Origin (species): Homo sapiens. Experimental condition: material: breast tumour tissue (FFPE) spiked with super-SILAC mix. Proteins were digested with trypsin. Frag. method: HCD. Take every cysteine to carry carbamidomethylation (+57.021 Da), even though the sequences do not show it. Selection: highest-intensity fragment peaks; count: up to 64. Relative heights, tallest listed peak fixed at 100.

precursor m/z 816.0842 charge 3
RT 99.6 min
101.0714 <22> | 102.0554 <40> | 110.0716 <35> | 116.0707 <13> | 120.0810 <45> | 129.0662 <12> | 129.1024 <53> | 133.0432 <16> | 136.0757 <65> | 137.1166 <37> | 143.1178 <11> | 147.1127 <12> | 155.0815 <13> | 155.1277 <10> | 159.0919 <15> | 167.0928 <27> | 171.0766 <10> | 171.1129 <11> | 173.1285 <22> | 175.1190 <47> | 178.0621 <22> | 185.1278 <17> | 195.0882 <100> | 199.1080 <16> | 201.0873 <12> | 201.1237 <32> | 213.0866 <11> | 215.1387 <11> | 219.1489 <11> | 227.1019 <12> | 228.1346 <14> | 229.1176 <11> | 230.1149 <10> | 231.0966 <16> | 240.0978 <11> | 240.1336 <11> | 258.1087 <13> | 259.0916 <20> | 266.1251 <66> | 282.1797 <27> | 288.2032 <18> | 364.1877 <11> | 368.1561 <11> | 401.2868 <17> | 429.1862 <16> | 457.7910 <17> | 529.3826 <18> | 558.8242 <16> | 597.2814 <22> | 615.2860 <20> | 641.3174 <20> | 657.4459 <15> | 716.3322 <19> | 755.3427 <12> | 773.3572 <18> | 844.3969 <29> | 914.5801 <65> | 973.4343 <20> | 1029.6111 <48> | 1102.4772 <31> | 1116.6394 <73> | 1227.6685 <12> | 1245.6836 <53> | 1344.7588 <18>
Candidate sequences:
- GHAYSVTGAEEVESN(+0.98)GSLQKLIR [0.99]
Monoisotopic mass: 2445.2136 Da; Error: +7.0 ppm; Backbone bonds with an ion: 18 of 22; Protein match: Calpain-2 catalytic subunit (CAPN2, P17655); Residues: 261-283; Organism: Homo sapiens; Order not shown by the fragments: G1-H2, S5-V6, G16-L18
Marked peaks:
101.0714 <22> = imm Q | 102.0554 <40> = imm E | 110.0716 <35> = imm H | 116.0707 <13> = ? | 120.0810 <45> = ? | 129.0662 <12> = int. GA | 129.1024 <53> = ? | 133.0432 <16> = ? | 136.0757 <65> = imm Y | 137.1166 <37> = ? | 143.1178 <11> = ? | 147.1127 <12> = ? | 155.0815 <13> = ? | 155.1277 <10> = ? | 159.0919 <15> = ? | 167.0928 <27> = a2 | 171.0766 <10> = ? | 171.1129 <11> = ? | 173.1285 <22> = int. VT-CO | 175.1190 <47> = y1 | 178.0621 <22> = ? | 185.1278 <17> = ? | 195.0882 <100> = b2 | 199.1080 <16> = ? | 201.0873 <12> = int. AE | 201.1237 <32> = int. VT | 213.0866 <11> = ? | 215.1387 <11> = ? | 219.1489 <11> = ? | 227.1019 <12> = ? | 228.1346 <14> = ? | 229.1176 <11> = int. EV | 230.1149 <10> = int. TGA | 231.0966 <16> = int. EE-CO | 240.0978 <11> = int. GAE-H2O | 240.1336 <11> = ? | 258.1087 <13> = int. GAE | 259.0916 <20> = int. EE | 266.1251 <66> = b3 | 282.1797 <27> = ? | 288.2032 <18> = y2 | 364.1877 <11> = ? | 368.1561 <11> = ? | 401.2868 <17> = y3 | 429.1862 <16> = b4 | 457.7910 <17> = y8^2 | 529.3826 <18> = y4 | 558.8242 <16> = y10^2 | 597.2814 <22> = b6-H2O | 615.2860 <20> = b6 | 641.3174 <20> = ? | 657.4459 <15> = y5 | 716.3322 <19> = b7 | 755.3427 <12> = b8-H2O | 773.3572 <18> = b8 | 844.3969 <29> = b9 | 914.5801 <65> = y8 | 973.4343 <20> = b10 | 1029.6111 <48> = y9 | 1102.4772 <31> = b11 | 1116.6394 <73> = y10 | 1227.6685 <12> = y11-H2O | 1245.6836 <53> = y11 | 1344.7588 <18> = y12